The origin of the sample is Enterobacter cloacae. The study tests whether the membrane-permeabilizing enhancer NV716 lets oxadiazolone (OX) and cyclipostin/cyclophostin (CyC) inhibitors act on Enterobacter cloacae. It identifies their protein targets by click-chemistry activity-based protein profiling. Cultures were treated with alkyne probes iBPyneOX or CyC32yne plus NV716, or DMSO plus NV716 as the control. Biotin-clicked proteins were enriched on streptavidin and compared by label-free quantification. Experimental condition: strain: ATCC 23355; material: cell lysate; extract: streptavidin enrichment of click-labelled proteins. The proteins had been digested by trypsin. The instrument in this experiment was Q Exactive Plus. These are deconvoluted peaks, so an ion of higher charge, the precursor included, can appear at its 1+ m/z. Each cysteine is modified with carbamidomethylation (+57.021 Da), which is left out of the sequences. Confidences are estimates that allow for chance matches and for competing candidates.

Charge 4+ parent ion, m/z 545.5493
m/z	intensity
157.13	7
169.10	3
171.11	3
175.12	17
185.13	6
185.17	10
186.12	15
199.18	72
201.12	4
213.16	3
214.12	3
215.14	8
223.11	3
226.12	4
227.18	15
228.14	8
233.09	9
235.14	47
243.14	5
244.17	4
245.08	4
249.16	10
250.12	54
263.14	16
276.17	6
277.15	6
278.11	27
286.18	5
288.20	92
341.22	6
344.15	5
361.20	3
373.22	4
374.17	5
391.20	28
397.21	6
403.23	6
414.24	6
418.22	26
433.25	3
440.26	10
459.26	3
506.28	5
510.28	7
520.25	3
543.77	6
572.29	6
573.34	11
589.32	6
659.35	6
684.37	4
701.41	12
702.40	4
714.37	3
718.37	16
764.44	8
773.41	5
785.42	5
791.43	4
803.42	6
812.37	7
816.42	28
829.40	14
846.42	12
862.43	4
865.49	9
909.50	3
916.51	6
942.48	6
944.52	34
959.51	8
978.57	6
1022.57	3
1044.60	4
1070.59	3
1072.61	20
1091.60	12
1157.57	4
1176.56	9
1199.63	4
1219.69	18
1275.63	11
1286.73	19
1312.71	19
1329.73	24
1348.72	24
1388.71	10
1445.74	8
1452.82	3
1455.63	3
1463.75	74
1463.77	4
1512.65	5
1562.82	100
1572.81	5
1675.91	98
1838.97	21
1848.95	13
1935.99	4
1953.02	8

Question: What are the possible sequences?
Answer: LINYLVDEFKKDQGIDLR (confidence 99%)

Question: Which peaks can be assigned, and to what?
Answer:
| m/z | ion |
|---|---|
| 175.12 | y(1) |
| 288.20 | y(2) |
| 403.23 | y(3) |
| 573.34 | y(5) |
| 816.42 | y(7) |
| 944.52 | y(8) |
| 1072.61 | y(9) |
| 1219.69 | y(10) |
| 1348.72 | y(11) |
| 1463.75 | y(12) |
| 1562.82 | y(13) |
| 1675.91 | y(14) |
| 1838.97 | y(15) |
| 1953.02 | y(16) |
| 227.18 | b(2) |
| 341.22 | b(3) |
| 684.37 | y(6)-NH3 |
| 1445.74 | y(12)-H2O |
| 1935.99 | y(16)-NH3 |
| 199.18 | a(2) |
| 171.11 | GI internal |
| 185.17 | LV-CO internal |
| 213.16 | LV internal |
| 228.14 | IN internal |
| 245.08 | DE internal |
| 249.16 | YL-CO internal |
| 250.12 | NY-CO internal |
| 276.17 | FK internal |
| 277.15 | YL internal |
| 278.11 | NY internal |
| 344.15 | VDE internal |
| 391.20 | INY internal |

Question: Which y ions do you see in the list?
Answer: y1, y2, y3, y5, y7, y8, y9, y10, y11, y12, y13, y14, y15 and y16.

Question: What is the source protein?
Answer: Chaperone protein DnaK (dnaK, A0A156Q0I9), residues 236 to 253.

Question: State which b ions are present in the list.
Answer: b2 and b3.